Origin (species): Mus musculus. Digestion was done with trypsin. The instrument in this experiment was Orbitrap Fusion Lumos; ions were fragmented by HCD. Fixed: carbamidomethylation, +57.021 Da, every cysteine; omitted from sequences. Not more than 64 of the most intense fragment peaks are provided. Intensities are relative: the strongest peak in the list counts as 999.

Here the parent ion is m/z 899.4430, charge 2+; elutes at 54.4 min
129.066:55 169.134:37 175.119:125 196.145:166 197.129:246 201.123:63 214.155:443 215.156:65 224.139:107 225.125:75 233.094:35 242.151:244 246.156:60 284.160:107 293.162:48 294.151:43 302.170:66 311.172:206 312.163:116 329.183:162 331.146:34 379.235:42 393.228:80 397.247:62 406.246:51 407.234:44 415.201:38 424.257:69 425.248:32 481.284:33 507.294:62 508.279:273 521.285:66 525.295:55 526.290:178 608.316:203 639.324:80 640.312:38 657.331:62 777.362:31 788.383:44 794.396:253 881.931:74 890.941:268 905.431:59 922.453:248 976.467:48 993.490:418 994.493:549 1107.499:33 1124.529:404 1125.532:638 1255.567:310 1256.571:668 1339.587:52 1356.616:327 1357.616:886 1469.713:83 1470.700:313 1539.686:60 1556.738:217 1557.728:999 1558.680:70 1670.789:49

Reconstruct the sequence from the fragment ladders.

A neutral mass of 1796.871 Da follows from the precursor at m/z 899.4430 with charge 2+.

y series, read from the C-terminus, beginning at water plus a proton (19.018):
y1 175.119: +156.101 = R
y2 246.156: +71.037 = A
y3 393.228: +147.072 = F
y4 521.285: +128.057 = Q
y5 608.316: +87.031 = S
y6 794.396: +186.080 = W
y7 922.453: +128.057 = Q
y8 993.490: +71.037 = A
y9 1124.529: +131.039 = M
y10 1255.567: +131.038 = M
y11 1356.616: +101.049 = T
y12 1469.713: +113.097 = L/I
y13 1556.738: +87.025 = S
Taking the last y ion from MH+ leaves 241.14 = a gap (could be L/I + Q, in either order)

b-ion series, N-terminus onward, starting at 1.007 (a proton):
b2 242.151: +241.144 = a gap (could be L/I + Q, in either order)
b3 329.183: +87.032 = S

So far the sequence reads [gap 241.144]SLTMMAQWSQFAR, with masses in place of the unread parts. Leu and Ile weigh the same, so both are written L.

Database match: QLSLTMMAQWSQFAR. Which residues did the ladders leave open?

- QL: calculated 241.143, observed 241.144
Calculated mass 1796.870 Da; observed 1796.871 Da.

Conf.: 0.99
Annotated peaks:
175.12 → y1
201.12 → LS internal
214.16 → a2
224.14 → b2-18
225.13 → b2-17
233.09 → TM internal
242.15 → b2
246.16 → y2
284.16 → SLT-18 internal
302.17 → SLT internal
311.17 → b3-18
329.18 → b3
331.15 → MAQ internal
393.23 → y3
424.26 → b4-18
521.29 → y4
526.29 → b5-17
608.32 → y5
657.33 → b6-17
777.36 → y6-17
794.40 → y6
905.43 → y7-17
922.45 → y7
976.47 → y8-17
993.49 → y8
1107.50 → y9-17
1124.53 → y9
1255.57 → y10
1339.59 → y11-17
1356.62 → y11
1469.71 → y12
1556.74 → y13